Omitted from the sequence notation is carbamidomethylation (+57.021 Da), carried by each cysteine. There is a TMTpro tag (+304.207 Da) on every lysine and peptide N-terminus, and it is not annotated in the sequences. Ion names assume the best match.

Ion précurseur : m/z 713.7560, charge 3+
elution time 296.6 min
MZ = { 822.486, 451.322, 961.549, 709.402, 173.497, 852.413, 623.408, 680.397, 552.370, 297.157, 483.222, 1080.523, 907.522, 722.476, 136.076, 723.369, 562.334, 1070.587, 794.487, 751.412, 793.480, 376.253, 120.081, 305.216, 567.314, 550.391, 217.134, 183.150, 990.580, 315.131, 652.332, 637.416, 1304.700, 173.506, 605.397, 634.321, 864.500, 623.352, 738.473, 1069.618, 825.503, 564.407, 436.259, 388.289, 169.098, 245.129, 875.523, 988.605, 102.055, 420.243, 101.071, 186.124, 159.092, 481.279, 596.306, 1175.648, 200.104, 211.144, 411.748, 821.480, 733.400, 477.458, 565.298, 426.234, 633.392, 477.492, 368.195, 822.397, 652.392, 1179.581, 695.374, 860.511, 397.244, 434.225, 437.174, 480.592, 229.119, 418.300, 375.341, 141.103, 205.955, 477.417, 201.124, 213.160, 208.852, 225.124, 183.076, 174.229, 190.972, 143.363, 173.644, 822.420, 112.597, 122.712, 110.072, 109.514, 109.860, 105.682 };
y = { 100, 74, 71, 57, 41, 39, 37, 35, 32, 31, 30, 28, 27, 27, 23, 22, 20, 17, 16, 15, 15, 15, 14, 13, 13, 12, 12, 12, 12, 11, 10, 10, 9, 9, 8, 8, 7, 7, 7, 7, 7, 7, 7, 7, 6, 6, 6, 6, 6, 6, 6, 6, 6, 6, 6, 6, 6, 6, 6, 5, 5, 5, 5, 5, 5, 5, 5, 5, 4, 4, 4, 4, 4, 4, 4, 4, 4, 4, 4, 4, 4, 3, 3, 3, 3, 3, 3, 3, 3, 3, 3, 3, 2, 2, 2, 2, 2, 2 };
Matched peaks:
- b4, 822.486
- y1, 451.322
- b3, 709.402
- y3, 623.408
- y2, 552.370
- int PAQ, 297.157
- int PAQAD, 483.222
- y4, 722.476
- b2, 562.334
- a4, 794.487
- b1, 376.253
- imm F, 120.081
- whole tag, 305.216
- b6, 990.580
- int QAD, 315.131
- b9, 1304.700
- y3-H2O, 605.397
- imm Q, 101.071
- imm W, 159.092
- int PAQADI, 596.306
- int PAQA, 368.195
Proposed peptide: AWFLPAQADIVATK
Match confidence: very strong
Mods: only the fixed ones; Molecular formula: C89[13C]14H161N19[15N]4O25; Theoretical neutral mass: 2138.2385 Da; Error: +3.6 ppm; Cleavages seen: 10 of 13; Specificity: one end was not made by the enzyme; Stretches of unproven order: P5-A6, Q7-D9

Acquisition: The sample is from Mus musculus. For digestion, trypsin was used. The mass spectrometer used was Orbitrap Fusion, with HCD as the fragmentation method.